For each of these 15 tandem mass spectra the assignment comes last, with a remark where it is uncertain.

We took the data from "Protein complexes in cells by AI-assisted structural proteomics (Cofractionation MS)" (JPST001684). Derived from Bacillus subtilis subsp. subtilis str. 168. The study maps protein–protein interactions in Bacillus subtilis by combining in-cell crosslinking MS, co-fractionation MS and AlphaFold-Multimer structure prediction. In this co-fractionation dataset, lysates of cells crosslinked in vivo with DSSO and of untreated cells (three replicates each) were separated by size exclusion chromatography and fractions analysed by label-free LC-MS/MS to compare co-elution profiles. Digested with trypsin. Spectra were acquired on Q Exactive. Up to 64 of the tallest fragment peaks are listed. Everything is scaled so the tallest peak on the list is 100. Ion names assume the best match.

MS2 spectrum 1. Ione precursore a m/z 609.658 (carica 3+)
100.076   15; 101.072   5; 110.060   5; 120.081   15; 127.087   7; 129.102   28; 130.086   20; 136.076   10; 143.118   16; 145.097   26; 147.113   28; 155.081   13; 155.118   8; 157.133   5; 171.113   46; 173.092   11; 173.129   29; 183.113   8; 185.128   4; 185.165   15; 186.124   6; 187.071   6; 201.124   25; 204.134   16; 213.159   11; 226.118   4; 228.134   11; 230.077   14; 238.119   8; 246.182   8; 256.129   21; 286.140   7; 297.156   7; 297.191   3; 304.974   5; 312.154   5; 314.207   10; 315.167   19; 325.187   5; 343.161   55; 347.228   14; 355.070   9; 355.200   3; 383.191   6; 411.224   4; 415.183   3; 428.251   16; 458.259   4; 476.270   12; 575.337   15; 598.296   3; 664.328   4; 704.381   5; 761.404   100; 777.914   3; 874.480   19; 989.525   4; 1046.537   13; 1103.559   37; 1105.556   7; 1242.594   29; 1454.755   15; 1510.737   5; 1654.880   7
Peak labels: 1242.594 y11, 129.102 y1-18, 147.113 y1, 145.097 a2, 256.129 b3-18, 130.086 y1-17, 204.134 y2, 1454.755 y13, 155.081 b2-18, 173.092 b2, 314.207 int TVI, 136.076 Imm-Y, 1654.880 y15, 186.124 y2-18, 101.072 Imm-Q, 1510.737 b14, 355.200 b4-18
Peptide call: ATTVIVPDYQLSLAIGK and a calcium ion in place of two protons (+37.947 Da), position not fixed by the fragments
Assignment confidence: toss-up

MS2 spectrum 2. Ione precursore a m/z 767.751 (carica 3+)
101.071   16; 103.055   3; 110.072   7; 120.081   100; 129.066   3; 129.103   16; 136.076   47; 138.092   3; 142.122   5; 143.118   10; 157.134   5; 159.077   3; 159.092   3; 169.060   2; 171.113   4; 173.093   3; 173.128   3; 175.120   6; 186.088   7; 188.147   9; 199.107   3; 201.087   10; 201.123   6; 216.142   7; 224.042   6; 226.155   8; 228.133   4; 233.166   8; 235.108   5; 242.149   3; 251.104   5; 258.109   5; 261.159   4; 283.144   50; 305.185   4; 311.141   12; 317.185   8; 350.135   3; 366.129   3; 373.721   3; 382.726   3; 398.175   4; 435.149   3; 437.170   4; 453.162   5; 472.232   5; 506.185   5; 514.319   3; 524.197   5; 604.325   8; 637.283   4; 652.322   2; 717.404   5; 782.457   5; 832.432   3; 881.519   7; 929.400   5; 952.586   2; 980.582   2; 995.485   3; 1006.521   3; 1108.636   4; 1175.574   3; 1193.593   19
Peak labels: 136.076 Imm-Y, 1193.593 y11, 101.071 Imm-Q, 604.325 y6, 881.519 b8, 175.120 y1, 717.404 y7, 782.457 b7, 1108.636 b10, 228.133 int GAV, 832.432 y8, 382.726 b7-18^2, 242.149 int IGA, 1175.574 y11-18, 995.485 y9, 952.586 a9, 980.582 b9, 652.322 y12-18^2
Peptide call: VRPQLSTVVQPTYDIGAVAMR
Assignment confidence: very likely
Elemental formula: C101H169N29O30S | Calculated mass: 2300.2311 Da | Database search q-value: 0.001 | Protein: Catabolite control protein A (ccpA, P25144) | Residues: 284-304 | Specificity: one end was not made by the enzyme

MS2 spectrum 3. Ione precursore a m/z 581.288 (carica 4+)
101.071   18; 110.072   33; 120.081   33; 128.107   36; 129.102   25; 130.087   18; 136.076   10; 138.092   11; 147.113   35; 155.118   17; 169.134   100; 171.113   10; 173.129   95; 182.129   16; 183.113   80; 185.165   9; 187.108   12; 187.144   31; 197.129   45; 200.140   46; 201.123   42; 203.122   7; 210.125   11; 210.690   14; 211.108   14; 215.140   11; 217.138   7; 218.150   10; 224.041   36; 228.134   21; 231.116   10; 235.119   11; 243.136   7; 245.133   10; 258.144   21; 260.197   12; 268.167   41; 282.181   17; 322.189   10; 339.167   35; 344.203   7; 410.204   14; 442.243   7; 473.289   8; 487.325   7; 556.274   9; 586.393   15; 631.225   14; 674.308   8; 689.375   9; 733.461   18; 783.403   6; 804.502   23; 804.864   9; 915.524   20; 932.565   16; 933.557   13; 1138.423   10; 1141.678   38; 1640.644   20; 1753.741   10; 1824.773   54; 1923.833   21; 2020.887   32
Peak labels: none made
Peptide call: no confident match

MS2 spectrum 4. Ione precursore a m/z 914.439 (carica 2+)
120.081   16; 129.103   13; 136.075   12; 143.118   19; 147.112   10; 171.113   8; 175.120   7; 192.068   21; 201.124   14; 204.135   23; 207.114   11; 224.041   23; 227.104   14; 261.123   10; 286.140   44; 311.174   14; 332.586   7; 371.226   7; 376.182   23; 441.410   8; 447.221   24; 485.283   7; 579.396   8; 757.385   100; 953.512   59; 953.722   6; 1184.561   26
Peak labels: 757.385 y8, 953.512 y10, 286.140 b3, 1184.561 y12, 447.221 y5, 204.135 y2, 376.182 y4, 143.118 a2, 311.174 int VPN, 129.103 y1-18, 147.112 y1, 171.113 b2
Peptide call: GLDINMGC[+71.0371]PVPNVAGN[+0.9840]GK
Assignment confidence: very likely
Protein: Probable tRNA-dihydrouridine synthase 2 (dus2, O31546) | Residues: 98-115

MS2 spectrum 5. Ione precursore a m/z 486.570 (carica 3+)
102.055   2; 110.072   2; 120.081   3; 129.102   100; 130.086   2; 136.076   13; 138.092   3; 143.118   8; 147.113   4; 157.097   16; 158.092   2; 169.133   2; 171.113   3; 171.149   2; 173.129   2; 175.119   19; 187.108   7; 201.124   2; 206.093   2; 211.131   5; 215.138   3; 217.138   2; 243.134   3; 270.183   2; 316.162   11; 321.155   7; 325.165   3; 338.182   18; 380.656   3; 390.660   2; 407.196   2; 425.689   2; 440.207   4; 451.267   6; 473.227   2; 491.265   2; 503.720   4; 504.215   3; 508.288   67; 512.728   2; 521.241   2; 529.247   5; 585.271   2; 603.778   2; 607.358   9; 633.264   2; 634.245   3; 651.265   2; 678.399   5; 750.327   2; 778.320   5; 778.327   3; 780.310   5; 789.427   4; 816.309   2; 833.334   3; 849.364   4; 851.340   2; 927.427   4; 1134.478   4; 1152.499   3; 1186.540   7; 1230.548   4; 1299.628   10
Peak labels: 129.102 a2, 508.288 y4, 175.119 y1, 338.182 y2, 157.097 b2, 136.076 Imm-Y, 607.358 y5, 143.118 int AV-28, 321.155 y2-17, 451.267 y3, 678.399 y6, 780.310 b8, 927.427 y9-18, 215.138 int LE-28, 243.134 int LE, 833.334 b9-18, 171.113 int AV, 102.055 Imm-E, 158.092 y1-17, 407.196 y7-18^2, 473.227 y9^2, 851.340 b9, 270.183 b3, 521.241 y10-18^2, 491.265 y4-17
Peptide call: GVLENGGEAVGLYR, carrying an aluminium ion in place of three protons (+23.958 Da) at an undetermined site
Assignment confidence: very likely
Protein: Phosphoenolpyruvate-protein phosphotransferase (ptsI, P08838) | Residues: 283-296

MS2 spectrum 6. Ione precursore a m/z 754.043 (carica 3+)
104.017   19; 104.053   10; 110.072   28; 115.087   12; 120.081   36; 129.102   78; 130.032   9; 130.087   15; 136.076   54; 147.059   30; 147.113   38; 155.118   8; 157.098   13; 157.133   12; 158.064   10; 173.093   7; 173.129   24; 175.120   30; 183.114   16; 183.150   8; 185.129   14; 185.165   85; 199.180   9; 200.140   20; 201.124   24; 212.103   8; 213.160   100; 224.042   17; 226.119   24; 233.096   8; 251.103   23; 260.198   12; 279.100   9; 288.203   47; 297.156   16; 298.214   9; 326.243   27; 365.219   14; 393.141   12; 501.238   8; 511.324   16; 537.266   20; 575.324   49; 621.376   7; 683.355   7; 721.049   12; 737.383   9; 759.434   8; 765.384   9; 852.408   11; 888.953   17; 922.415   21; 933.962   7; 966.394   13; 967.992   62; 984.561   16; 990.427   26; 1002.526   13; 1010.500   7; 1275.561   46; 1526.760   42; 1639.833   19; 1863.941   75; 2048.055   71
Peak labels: 129.102 y1-18, 575.324 y5, 1275.561 b12, 147.113 y1, 990.427 b9, 984.561 y9, 511.324 y5-64, 130.087 y1-17, 260.198 y2, 104.053 Imm-M, 759.434 y7, 501.238 b5
Peptide call: RTAGDC[+71.0371]LSDIGDPQAIPAM[+15.9949]IK picked at isotope +1
Assignment confidence: very likely
Protein: Uncharacterized protein YpgR (ypgR, P54169) | Residues: 284-304

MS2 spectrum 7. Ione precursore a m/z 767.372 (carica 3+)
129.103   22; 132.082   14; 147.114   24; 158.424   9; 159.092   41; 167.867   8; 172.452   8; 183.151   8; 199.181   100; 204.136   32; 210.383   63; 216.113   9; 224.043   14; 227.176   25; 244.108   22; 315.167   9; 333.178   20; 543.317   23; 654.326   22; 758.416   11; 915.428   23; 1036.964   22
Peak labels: 199.181 a2, 159.092 Imm-W, 204.136 y2, 227.176 b2, 147.114 y1, 915.428 y8, 543.317 y5, 1036.964 y19^2, 244.108 int GW, 129.103 y1-18, 333.178 y3, 315.167 y3-18, 216.113 int GW-28
Peptide call: LLGWNGAEGFTHTEDQPIEGK picked at isotope +1
Assignment confidence: very likely
Elemental formula: C102H151N27O34 | Calculated mass: 2298.0917 Da | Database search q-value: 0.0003 | Protein: ATP-dependent RecD2 DNA helicase (recD2, O34481) | Residues: 432-452

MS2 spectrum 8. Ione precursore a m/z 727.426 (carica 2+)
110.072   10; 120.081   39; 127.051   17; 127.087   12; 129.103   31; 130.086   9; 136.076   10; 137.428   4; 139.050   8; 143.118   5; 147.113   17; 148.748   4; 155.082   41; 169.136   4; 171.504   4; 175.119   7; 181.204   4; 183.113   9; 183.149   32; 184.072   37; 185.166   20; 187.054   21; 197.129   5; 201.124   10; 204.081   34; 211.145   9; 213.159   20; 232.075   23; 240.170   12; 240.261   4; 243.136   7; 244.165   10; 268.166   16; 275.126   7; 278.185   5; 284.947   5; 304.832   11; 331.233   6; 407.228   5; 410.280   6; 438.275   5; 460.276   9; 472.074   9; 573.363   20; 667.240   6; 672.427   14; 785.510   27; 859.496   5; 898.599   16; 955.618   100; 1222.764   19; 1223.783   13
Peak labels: 955.618 y9, 204.081 a2, 129.103 y1-18, 785.510 y7, 232.075 b2, 573.363 y5, 1222.764 y12, 147.113 y1, 268.166 int GPI, 898.599 y8, 672.427 y6, 460.276 y4, 130.086 y1-17, 331.233 y3
Peptide call: GC[+71.0371]GPIGLLVIEALK
Assignment confidence: very likely
Protein: (R,R)-butanediol dehydrogenase (bdhA, O34788) | Residues: 176-189

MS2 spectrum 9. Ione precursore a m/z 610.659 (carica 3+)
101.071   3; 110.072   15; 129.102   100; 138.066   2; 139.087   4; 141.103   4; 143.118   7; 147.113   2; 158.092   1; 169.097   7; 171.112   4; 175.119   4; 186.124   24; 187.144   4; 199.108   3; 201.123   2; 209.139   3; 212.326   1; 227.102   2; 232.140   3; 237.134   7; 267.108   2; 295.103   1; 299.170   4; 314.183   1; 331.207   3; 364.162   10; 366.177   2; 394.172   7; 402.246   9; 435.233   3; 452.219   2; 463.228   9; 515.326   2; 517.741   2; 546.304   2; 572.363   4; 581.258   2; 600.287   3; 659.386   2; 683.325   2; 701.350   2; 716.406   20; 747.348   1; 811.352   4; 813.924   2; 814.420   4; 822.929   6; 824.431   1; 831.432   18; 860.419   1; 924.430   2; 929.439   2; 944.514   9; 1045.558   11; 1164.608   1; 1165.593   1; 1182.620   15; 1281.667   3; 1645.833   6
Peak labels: 186.124 b2, 716.406 y8, 831.432 y9, 1182.620 y12, 110.072 Imm-H, 1045.558 y11, 364.162 int PEH, 463.228 int PEHV, 402.246 y4, 944.514 y10, 169.097 b2-17, 143.118 int GL-28, 237.134 int HV, 822.929 y16^2, 171.112 int GL, 175.119 y1, 331.207 y3, 600.287 int PEHVH, 209.139 int HV-28, 232.140 y2, 199.108 int PE-28, 267.108 int EH, 659.386 y7, 366.177 int EHV, 227.102 int PE, 813.924 y16-18^2, 515.326 y5, 1165.593 y12-17, 1164.608 y12-18, 158.092 y1-17, 314.183 y3-17
Peptide call: GKPEHVHTLN(deam)GSGLAVGR
Assignment confidence: near certain
Elemental formula: C78H128N26O25 | Calculated mass: 1828.9544 Da | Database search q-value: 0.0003 | Protein: Serine--tRNA ligase (serS, P37464) | Residues: 374-391

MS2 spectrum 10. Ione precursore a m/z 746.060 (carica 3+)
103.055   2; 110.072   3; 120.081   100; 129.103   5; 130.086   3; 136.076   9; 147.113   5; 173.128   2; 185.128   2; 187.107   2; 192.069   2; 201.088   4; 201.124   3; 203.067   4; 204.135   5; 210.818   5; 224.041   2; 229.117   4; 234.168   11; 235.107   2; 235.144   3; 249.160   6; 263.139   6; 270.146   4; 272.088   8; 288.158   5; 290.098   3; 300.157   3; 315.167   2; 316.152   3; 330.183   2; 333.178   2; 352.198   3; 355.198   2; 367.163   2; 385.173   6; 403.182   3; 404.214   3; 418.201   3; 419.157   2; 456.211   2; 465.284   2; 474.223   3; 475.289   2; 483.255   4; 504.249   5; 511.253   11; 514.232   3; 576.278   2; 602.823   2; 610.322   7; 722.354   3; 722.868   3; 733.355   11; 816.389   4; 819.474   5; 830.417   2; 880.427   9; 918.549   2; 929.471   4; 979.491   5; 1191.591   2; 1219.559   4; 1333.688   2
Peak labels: 147.113 y1, 129.103 y1-18, 819.474 b8, 1219.559 y10, 110.072 Imm-H, 130.086 y1-17, 352.198 b3, 475.289 y4, 918.549 b9, 465.284 b4, 830.417 y7-17
Peptide call: LTHLPTGVVVSC[+71.0371]Q[-17.0265]DEKSQIK
Assignment confidence: long shot
Other contenders: LTHLPTGVVVSC[+71.0371]QDEKSQ[-17.0265]IK (long shot)

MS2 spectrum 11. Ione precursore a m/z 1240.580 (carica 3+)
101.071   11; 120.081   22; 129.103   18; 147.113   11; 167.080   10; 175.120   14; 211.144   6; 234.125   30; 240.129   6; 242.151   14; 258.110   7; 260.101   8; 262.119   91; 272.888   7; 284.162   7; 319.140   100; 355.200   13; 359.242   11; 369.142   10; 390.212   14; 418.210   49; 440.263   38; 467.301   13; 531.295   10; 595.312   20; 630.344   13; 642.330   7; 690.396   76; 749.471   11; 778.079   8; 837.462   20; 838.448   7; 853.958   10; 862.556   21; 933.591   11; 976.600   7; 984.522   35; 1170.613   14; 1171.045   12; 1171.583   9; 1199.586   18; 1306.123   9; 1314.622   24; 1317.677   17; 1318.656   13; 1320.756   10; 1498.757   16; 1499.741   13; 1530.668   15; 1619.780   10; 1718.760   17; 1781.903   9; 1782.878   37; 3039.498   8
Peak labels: 319.140 b3, 262.119 b2, 690.396 y6, 418.210 b4, 984.522 y8, 234.125 a2, 120.081 Imm-F, 837.462 y7, 1317.677 y10, 1170.613 y9, 175.120 y1, 390.212 a4, 242.151 int IQ, 1171.045 y19^2, 359.242 y3, 101.071 Imm-Q, 531.295 b5, 642.330 b6-17
Peptide call: NFGVIQTNSM(ox)GVIDESYKGDNDFWFFPAYALR picked at isotope +2
Assignment confidence: long shot
Other contenders: NFGVIQTN(deam)SM(ox)GVIDESYKGDNDFWFFPAYALR picked at isotope +1 (long shot); NFGVIQTNSM(ox)GVIDESYKGDN(deam)DFWFFPAYALR picked at isotope +1 (long shot)

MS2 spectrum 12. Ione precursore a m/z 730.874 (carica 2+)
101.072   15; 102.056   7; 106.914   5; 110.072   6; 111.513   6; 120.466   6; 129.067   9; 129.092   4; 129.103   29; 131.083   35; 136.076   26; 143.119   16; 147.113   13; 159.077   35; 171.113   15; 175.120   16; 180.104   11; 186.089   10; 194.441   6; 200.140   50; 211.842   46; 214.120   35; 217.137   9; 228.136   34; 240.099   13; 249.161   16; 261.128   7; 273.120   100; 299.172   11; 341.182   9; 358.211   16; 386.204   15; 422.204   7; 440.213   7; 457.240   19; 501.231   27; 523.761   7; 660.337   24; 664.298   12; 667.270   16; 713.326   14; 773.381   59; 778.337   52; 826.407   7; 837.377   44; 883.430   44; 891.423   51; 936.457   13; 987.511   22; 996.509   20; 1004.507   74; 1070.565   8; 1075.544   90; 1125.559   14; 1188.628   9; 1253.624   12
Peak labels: 273.120 b3, 1075.544 y10, 1004.507 y9, 778.337 y7, 891.423 y8, 200.140 int NI-28, 159.077 b2, 131.083 a2, 228.136 int NI, 129.103 y1-18, 501.231 y5, 136.076 Imm-Y, 457.240 b5, 358.211 a4, 386.204 b4, 147.113 y1, 664.298 y6, 299.172 int ANI, 186.089 int AN, 1188.628 y11, 102.056 Imm-E, 440.213 b5-17
Peptide call: SANIALINYAD(-h2o)GEK
Assignment confidence: likely
Other contenders: SANIALINYADGE(-h2o)K (long shot)
Protein: Large ribosomal subunit protein uL2 (rplB, P42919) | Residues: 88-101

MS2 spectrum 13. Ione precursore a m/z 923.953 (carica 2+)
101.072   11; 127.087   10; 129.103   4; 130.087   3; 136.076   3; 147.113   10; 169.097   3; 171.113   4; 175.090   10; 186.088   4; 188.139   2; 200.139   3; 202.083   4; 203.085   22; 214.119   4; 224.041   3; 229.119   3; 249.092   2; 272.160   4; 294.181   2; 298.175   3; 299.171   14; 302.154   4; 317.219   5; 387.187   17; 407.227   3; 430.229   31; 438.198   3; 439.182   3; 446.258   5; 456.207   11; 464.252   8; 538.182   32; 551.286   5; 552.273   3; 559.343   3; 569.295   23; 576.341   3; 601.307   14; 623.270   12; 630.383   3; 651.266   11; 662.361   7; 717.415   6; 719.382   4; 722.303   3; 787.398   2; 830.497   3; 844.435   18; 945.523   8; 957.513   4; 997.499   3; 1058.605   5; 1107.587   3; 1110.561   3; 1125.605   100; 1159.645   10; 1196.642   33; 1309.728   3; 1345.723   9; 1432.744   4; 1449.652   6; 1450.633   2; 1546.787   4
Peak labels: 1125.605 y11, 1196.642 y12, 538.182 b5, 844.435 y8, 387.187 b4, 601.307 y5, 623.270 a6, 651.266 b6, 147.113 y1, 464.252 y4, 957.513 y9, 129.103 y1-18, 171.113 int GI, 272.160 b3, 169.097 int AP, 229.119 int ID, 1107.587 y11-18, 407.227 y3, 130.087 y1-17, 136.076 Imm-Y, 1309.728 y13, 722.303 b7
Peptide call: TGIDC[+47.9847]LAPALGSVHGPYK
Assignment confidence: toss-up

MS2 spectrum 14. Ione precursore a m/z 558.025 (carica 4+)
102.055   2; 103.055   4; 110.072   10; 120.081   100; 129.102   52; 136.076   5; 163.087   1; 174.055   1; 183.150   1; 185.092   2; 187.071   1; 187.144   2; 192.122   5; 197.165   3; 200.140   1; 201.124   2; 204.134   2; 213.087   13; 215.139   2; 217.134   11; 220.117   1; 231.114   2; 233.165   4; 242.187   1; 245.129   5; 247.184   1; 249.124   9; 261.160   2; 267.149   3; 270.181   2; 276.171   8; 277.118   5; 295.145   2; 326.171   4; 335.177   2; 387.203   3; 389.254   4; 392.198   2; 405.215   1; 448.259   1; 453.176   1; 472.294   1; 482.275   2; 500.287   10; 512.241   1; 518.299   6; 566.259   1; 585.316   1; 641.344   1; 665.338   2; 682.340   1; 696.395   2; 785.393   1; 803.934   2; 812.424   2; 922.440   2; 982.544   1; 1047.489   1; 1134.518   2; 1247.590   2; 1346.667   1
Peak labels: 120.081 Imm-F, 129.102 y1-18, 213.087 int PD, 217.134 a2, 110.072 Imm-H, 245.129 b2, 233.165 int FL-28, 267.149 int FF-28, 102.055 Imm-E, 261.160 int FL, 204.134 y2, 392.198 b3, 335.177 y3, 187.144 int LT-28, 295.145 int FF, 185.092 int PD-28, 665.338 b11^2, 215.139 int LT, 448.259 y4, 187.071 int DA, 585.316 y5, 1047.489 y9, 453.176 int DAEH, 785.393 y7
Peptide call: PFFLTPDHQVFDAEHLMGK
Assignment confidence: near certain
Elemental formula: C104H149N25O28S | Calculated mass: 2228.0725 Da | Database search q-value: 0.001 | Protein: Inosine-5'-monophosphate dehydrogenase (guaB, P21879) | Residues: 99-117 | Specificity: one end was not made by the enzyme

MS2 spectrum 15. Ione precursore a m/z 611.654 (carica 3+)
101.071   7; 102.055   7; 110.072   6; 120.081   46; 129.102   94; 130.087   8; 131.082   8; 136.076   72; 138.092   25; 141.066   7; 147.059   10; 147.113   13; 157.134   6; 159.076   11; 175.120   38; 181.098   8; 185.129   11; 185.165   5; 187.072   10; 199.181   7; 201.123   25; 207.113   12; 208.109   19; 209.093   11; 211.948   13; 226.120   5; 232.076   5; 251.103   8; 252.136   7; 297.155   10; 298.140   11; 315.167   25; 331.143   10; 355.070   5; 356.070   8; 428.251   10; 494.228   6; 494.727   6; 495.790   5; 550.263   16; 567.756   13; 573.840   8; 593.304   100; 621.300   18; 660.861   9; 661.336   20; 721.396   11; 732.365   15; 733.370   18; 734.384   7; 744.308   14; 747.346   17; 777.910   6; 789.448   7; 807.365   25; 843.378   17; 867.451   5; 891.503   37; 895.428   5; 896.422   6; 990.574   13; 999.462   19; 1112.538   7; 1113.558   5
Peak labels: 593.304 y5, 136.076 Imm-Y, 120.081 Imm-F, 175.120 y1, 891.503 y8, 999.462 b10, 208.109 b2-18, 843.378 b8, 744.308 b7, 990.574 y9, 209.093 b2-17, 721.396 y6, 297.155 b3, 331.143 int C[+71.0371]GV, 660.861 y12^2, 573.840 y11^2, 734.384 y13^2, 1112.538 b11, 101.071 a1, 141.066 int AS[-18.0106], 232.076 int C[+71.0371]G, 495.790 y9^2, 226.120 b2
Peptide call: QPAS[-18.0106]FC[+71.0371]GVVGLKPTYGR
Assignment confidence: long shot